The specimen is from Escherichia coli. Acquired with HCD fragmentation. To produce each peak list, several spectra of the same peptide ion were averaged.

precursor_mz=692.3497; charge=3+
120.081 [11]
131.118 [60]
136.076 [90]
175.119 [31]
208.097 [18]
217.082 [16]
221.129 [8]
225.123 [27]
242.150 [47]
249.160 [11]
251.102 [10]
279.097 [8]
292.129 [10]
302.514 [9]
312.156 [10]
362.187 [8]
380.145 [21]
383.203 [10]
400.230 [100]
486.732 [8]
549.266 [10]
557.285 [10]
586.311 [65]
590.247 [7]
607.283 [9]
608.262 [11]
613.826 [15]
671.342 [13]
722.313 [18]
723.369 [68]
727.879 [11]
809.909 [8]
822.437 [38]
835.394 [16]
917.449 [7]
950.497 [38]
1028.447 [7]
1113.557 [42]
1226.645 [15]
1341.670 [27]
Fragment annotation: 175.12 = y1 +R; 400.23 = y3 +PQ; 586.31 = y4 +W; 723.37 = y5 +H; 362.19 = y5^2; 822.44 = y6 +V; 950.50 = y7 +Q; 1113.56 = y8 +Y; 557.29 = y8^2; 1226.65 = y9 +L; 613.83 = y9^2; 1341.67 = y10 +D; 671.34 = y10^2; 727.88 = y11^2 +L; 917.45 = y14^2 +TDY; 242.15 = b2 +LQ; 383.20 = y3-NH3; 225.12 = b2-NH3; 217.08 = int TD; 251.10 = int DY-CO; 279.10 = int DY; 292.13 = int YQ; 380.15 = int TDY; 549.27 = int HWPQ; 136.08 = immonium Y
Likeliest peptide: LQTDYLDLYQVHWPQR
Reliability: 99%
Chemical formula: C96H139N25O27
Backbone bonds with an ion: 11 of 15
Protein: Protein tas (tas, P0A9T4)
Protein's organism: Escherichia coli
Order not shown by the fragments: L1-Q2, T3-Y5, P14-Q15